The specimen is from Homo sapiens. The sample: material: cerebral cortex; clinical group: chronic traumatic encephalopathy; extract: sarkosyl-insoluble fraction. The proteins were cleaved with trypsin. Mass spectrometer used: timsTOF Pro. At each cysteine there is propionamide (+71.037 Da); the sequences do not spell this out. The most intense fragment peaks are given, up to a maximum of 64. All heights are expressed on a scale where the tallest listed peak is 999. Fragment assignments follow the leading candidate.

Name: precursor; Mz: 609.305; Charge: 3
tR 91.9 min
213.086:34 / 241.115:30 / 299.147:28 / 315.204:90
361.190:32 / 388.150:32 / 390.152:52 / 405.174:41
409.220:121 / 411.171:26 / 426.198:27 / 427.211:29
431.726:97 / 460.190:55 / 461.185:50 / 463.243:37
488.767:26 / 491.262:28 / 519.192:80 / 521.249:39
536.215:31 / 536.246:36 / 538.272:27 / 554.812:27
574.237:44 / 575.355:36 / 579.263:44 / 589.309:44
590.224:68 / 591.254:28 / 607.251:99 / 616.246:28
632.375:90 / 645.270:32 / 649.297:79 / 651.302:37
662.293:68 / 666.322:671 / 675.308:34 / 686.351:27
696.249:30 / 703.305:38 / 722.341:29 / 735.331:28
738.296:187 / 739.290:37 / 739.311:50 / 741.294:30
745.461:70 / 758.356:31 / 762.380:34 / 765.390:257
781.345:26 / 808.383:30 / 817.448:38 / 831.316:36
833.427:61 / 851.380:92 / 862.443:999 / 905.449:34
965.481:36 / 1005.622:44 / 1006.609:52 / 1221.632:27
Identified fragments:
ion	m/z
y_3 +SFR	409.220
y_6 +GAE	666.322
y_7 +V	765.390
y_8 +P	862.443
y_8++	431.726
b_4	460.190
b_5 +F	607.251
b_6 +M	738.296
b_7 +I	851.380
y_6-NH3	649.297
b_5-NH3	590.224
a_5	579.263
QEF internal	405.174
MQEF internal	536.215
What it could be:
1. AMQEFMILPVGAESFR [high]
Molecular formula: C82H128N20O23S2
Theoretical neutral mass: 1824.8903 Da
Matched intensity: 59%
Cleavages seen: 8 of 15
Specificity: one end was not made by the enzyme
Order not fixed by the main ion series: A1-E4, G11-E13, S14-R16